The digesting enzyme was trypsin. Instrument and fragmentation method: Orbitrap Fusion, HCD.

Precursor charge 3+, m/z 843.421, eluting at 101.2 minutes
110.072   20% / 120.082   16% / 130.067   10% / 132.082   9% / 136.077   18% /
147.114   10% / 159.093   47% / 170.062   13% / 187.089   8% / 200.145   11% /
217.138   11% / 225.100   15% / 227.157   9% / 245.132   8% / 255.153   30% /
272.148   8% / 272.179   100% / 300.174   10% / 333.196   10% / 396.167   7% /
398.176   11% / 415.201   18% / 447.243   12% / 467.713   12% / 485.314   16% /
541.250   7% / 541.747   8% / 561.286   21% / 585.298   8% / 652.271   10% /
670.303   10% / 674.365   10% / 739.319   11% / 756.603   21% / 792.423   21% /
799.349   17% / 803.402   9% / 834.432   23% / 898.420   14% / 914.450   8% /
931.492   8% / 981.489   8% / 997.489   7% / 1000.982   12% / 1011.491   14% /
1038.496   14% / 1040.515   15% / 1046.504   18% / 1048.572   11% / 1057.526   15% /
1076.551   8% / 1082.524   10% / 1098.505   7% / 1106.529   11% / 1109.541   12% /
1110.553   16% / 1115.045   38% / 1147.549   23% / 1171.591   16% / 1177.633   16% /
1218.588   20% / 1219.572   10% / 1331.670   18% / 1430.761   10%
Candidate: WIDLGNDHFVLATDQELNNWK
ID confidence: very high
Modified residues: none | Formula: C115H166N30O35 | Calculated monoisotopic mass: 2527.2132 Da | Intensity explained: 53% | Bonds covered: 16 of 20 | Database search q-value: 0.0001 | Precursor neutral mass: 2527.241 Da | Residues whose order the peaks leave open: N6-F9, D14-Q15
Peaks accounted for: 110.072 = imm H | 120.082 = imm F | 147.114 = y1 | 159.093 = imm W | 272.179 = a2 | 300.174 = b2 | 333.196 = y2 | 415.201 = b3 | 447.243 = y3 | 467.713 = b8-NH3++ | 541.250 = b9-NH3++ | 541.747 = b9-NH3++ 13C | 561.286 = y4 | 585.298 = b5 | 674.365 = y5 | 803.402 = y6 | 914.450 = y7-NH3 | 1000.982 = y17++ | 1046.504 = y8 | 1057.526 = y18++ | 1098.505 = b9 | 1106.529 = y19-NH3++ | 1115.045 = y19++ | 1147.549 = y9 | 1171.591 = y20++ | 1218.588 = y10 | 1331.670 = y11 | 1430.761 = y12